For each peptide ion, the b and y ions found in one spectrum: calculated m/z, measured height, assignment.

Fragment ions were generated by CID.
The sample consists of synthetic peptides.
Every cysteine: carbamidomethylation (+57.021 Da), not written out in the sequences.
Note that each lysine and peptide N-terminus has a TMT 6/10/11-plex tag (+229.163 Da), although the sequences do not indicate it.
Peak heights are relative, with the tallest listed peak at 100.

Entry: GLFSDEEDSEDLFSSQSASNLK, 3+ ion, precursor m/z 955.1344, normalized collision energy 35
(1887.833) 3 = b15
(1800.801) 3 = b14
(1713.769) 14 = b13
(1566.701) 19 = b12
(1453.617) 17 = b11
(1338.590) 14 = b10
(1297.695) 6 = y10
(1289.106) 6 = y21++
(1209.547) 8 = b9
(1159.029) 6 = y19++
(1150.627) 19 = y9
(1122.515) 17 = b8
(1063.594) 14 = y8
(1007.488) 14 = b7
(993.479) 6 = y16++
(976.562) 14 = y7
(928.957) 28 = y15++
(878.446) 19 = b6
(871.444) 3 = y14++
(848.504) 50 = y6
(827.928) 3 = y13++
(763.407) 3 = y12++
(761.472) 31 = y5
(749.403) 8 = b5
(690.435) 100 = y4
(649.351) 3 = y10++
(634.376) 6 = b4
(603.403) 17 = y3
(575.817) 6 = y9++
(547.344) 8 = b3
(532.301) 3 = y8++
(489.360) 25 = y2
(424.756) 3 = y6++
(400.276) 3 = b2
(376.276) 64 = y1

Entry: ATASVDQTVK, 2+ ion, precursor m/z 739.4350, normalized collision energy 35
(1177.663) 17 = y9
(1102.594) 18 = b9
(1076.615) 15 = y8
(1005.578) 25 = y7
(1003.526) 15 = b8
(918.546) 11 = y6
(902.478) 12 = b7
(819.477) 25 = y5
(774.419) 100 = b6
(704.450) 82 = y4
(659.393) 17 = b5
(589.335) 2 = y9++
(576.392) 16 = y3
(560.324) 22 = b4
(538.811) 1 = y8++
(475.344) 18 = y2
(473.292) 17 = b3
(410.242) 1 = y5++
(402.255) 14 = b2
(376.276) 43 = y1
(301.207) 13 = b1

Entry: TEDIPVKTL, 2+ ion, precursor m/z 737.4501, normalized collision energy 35
(1143.682) 6 = y8
(1014.640) 9 = y7
(899.613) 70 = y6
(884.493) 6 = b6
(786.529) 50 = y5
(785.424) 4 = b5
(689.476) 7 = y4
(688.371) 27 = b4
(671.903) 16 = b8++
(621.379) 31 = b7++
(590.407) 8 = y3
(575.287) 100 = b3
(460.260) 9 = b2
(331.218) 4 = b1

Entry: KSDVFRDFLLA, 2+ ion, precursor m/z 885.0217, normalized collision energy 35
(1566.904) 1 = b9
(1453.820) 1 = b8
(1306.752) 1 = b7
(1182.615) 16 = y10
(1095.583) 5 = y9
(1035.624) 5 = b5
(980.556) 89 = y8
(888.555) 3 = b4
(840.498) 97 = b10++
(789.487) 100 = b3
(783.956) 56 = b9++
(734.420) 6 = y6
(727.414) 20 = b8++
(674.460) 4 = b2
(653.880) 65 = b7++
(596.366) 10 = b6++
(587.428) 17 = b1
(518.316) 9 = b5++

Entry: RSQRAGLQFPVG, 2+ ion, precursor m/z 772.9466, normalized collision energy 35
(1370.785) 28 = b10
(1273.733) 6 = b9
(1159.622) 96 = y11
(1126.664) 6 = b8
(1072.590) 22 = y10
(998.606) 11 = b7
(944.531) 15 = y9
(885.522) 9 = b6
(828.500) 9 = b5
(788.430) 7 = y8
(757.463) 46 = b4
(735.431) 100 = b11++
(717.393) 11 = y7
(685.896) 98 = b10++
(660.372) 11 = y6
(637.370) 94 = b9++
(601.362) 20 = b3
(580.315) 6 = y11++
(563.836) 67 = b8++
(547.287) 15 = y5
(536.799) 4 = y10++
(499.806) 46 = b7++
(473.303) 9 = b2
(472.769) 9 = y9++
(443.264) 13 = b6++
(419.229) 28 = y4
(386.271) 30 = b1
(272.160) 41 = y3